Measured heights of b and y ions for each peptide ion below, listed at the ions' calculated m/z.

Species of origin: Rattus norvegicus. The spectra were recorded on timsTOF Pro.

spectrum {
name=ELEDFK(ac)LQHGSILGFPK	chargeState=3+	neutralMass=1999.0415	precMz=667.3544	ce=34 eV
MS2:
244.166   0.26 = y2,
448.255   0.25 = y4,
478.272   0.28 = y9^2+,
487.203   0.23 = b4,
523.264   0.39 = b8^2+,
542.301   0.67 = y10^2+,
561.340   0.35 = y5,
598.843   0.48 = y11^2+,
674.424   0.29 = y6,
683.896   0.59 = y12^2+,
757.430   0.42 = y13^2+,
761.456   0.23 = y7,
814.943   0.67 = y14^2+,
818.477   0.10 = y8,
879.465   1.00 = y15^2+,
936.007   0.43 = y16^2+,
955.536   0.30 = y9,
1083.595   0.23 = y10,
1196.679   0.12 = y11
}

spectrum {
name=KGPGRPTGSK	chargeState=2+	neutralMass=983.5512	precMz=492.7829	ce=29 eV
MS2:
489.267   1.00 = y5,
496.299   0.65 = b5,
645.368   0.81 = y6,
702.389   1.00 = y7,
799.442   0.60 = y8,
838.453   0.43 = b9,
856.464   0.96 = y9
}

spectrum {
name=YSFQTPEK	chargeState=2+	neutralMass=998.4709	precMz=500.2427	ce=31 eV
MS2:
373.208   0.87 = y3,
474.256   0.67 = y4,
526.230   0.63 = b4,
602.314   0.76 = y5,
749.383   0.78 = y6,
836.415   1.00 = y7
}

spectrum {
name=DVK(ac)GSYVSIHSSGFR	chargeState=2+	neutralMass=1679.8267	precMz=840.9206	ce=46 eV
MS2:
379.209   0.12 = y3,
385.208   0.50 = b3,
442.230   0.31 = b4,
466.241   0.33 = y4,
529.262   0.24 = b5,
553.273   0.70 = y5,
690.332   0.68 = y6,
692.325   0.13 = b6,
791.393   0.28 = b7,
803.416   0.40 = y7,
878.425   0.21 = b8,
890.448   1.00 = y8,
989.516   0.36 = y9,
991.509   0.15 = b9,
1128.568   0.20 = b10,
1152.580   0.42 = y10,
1215.600   0.16 = b11,
1239.612   0.16 = y11,
1296.633   0.57 = y12,
1359.654   0.13 = b13,
1466.739   0.14 = y13
}

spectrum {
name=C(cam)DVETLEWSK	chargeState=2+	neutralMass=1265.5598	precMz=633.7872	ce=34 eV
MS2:
234.145   0.18 = y2,
276.065   0.62 = b2,
375.133   0.59 = b3,
420.224   0.67 = y3,
504.176   0.59 = b4,
549.267   0.97 = y4,
662.351   0.32 = y5,
763.398   0.61 = y6,
892.441   1.00 = y7,
991.509   0.66 = y8,
1106.536   0.51 = y9,
1120.462   0.54 = b9
}

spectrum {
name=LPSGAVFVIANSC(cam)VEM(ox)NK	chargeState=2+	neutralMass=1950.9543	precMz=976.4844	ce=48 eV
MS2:
426.235   0.50 = b5,
525.303   1.00 = b6,
537.234   0.49 = y4,
636.302   0.54 = y5,
672.372   0.37 = b7,
771.440   0.46 = b8,
796.333   0.52 = y6,
883.365   0.56 = y7,
884.524   0.54 = b9,
955.561   0.45 = b10,
997.408   0.17 = y8,
1068.445   0.57 = y9,
1181.529   0.48 = y10,
1316.667   0.17 = b13,
1526.734   0.31 = y13
}

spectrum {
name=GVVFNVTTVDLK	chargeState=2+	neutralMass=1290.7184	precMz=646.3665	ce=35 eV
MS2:
256.166   0.45 = b3,
260.197   0.07 = y2,
375.224   0.52 = y3,
474.292   0.33 = y4,
575.340   0.15 = y5,
616.345   0.51 = b6,
676.388   1.00 = y6,
775.456   0.38 = y7,
889.499   0.74 = y8,
1036.567   0.41 = y9,
1135.636   0.40 = y10
}

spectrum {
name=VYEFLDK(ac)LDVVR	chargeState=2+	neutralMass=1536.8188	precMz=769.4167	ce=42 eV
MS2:
263.139   0.68 = b2,
274.187   0.43 = y2,
373.256   0.59 = y3,
392.182   0.28 = b3,
488.283   0.34 = y4,
539.250   0.36 = b4,
601.367   0.78 = y5,
652.334   0.48 = b5,
767.361   0.41 = b6,
771.472   0.38 = y6,
886.499   0.74 = y7,
937.467   0.21 = b7,
999.583   0.48 = y8,
1146.652   1.00 = y9,
1264.646   0.30 = b10,
1275.694   0.25 = y10,
1438.758   0.05 = y11
}

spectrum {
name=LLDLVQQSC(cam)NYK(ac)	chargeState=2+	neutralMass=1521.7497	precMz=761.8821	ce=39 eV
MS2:
342.202   1.00 = b3,
352.187   0.68 = y2,
455.286   0.72 = b4,
466.230   0.90 = y3,
554.355   0.45 = b5,
626.260   0.31 = y4,
682.413   0.84 = b6,
713.292   0.72 = y5,
810.472   0.19 = b7,
841.351   0.59 = y6,
897.504   0.60 = b8,
969.409   0.81 = y7,
1057.535   0.30 = b9,
1068.478   0.10 = y8,
1171.578   0.42 = b10,
1334.641   0.28 = b11
}

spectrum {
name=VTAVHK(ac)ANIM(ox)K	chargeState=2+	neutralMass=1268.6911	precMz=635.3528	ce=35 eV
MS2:
272.160   0.77 = b3,
294.148   0.76 = y2,
371.229   0.60 = b4,
407.232   0.90 = y3,
508.288   0.83 = b5,
521.275   0.86 = y4,
592.312   0.73 = y5,
678.393   0.60 = b6,
749.430   0.60 = b7,
762.418   0.94 = y6,
863.473   0.61 = b8,
899.477   0.55 = y7,
976.557   0.30 = b9,
998.545   0.48 = y8,
1069.582   1.00 = y9
}

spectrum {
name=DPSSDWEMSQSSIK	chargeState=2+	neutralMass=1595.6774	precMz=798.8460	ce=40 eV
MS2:
434.261   0.73 = y4,
502.178   1.00 = b5,
649.352   0.76 = y6,
780.392   0.82 = y7,
817.300   0.67 = b7,
909.435   0.49 = y8,
1035.372   0.43 = b9,
1095.514   0.20 = y9,
1210.541   0.09 = y10,
1297.573   0.24 = y11,
1384.605   0.58 = y12
}

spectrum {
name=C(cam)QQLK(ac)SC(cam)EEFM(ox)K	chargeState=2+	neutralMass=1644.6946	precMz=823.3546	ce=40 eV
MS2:
289.096   0.40 = b2,
294.148   0.58 = y2,
417.155   0.42 = b3,
441.217   1.00 = y3,
530.239   0.58 = b4,
570.259   0.44 = y4,
699.302   0.49 = y5,
700.345   0.56 = b5,
787.377   0.26 = b6,
859.332   0.33 = y6,
946.365   0.42 = y7,
1076.450   0.40 = b8,
1116.470   0.06 = y8,
1205.493   0.18 = b9,
1229.554   0.08 = y9,
1357.613   0.28 = y10,
1499.596   0.29 = b11
}

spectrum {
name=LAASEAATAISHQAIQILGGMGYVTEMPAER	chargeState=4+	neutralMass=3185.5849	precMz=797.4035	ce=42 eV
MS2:
472.240   0.46 = b5,
472.251   0.65 = y4,
543.277   0.81 = b6,
603.292   0.62 = y5,
614.314   0.62 = b7,
626.320   0.50 = b13^2+,
661.839   0.27 = b14^2+,
715.362   0.29 = b8,
718.381   0.38 = b15^2+,
732.334   1.00 = y6,
782.410   0.61 = b16^2+,
833.382   0.98 = y7,
838.952   0.35 = b17^2+,
895.494   0.44 = b18^2+,
899.483   0.25 = b10,
924.005   0.63 = b19^2+,
932.451   0.58 = y8,
952.515   0.37 = b20^2+,
986.515   0.23 = b11,
1095.514   0.39 = y9,
1152.535   0.14 = y10,
1251.633   0.25 = b13,
1322.665   0.19 = y25^2+,
1322.670   0.32 = b14,
1397.619   0.16 = y13
}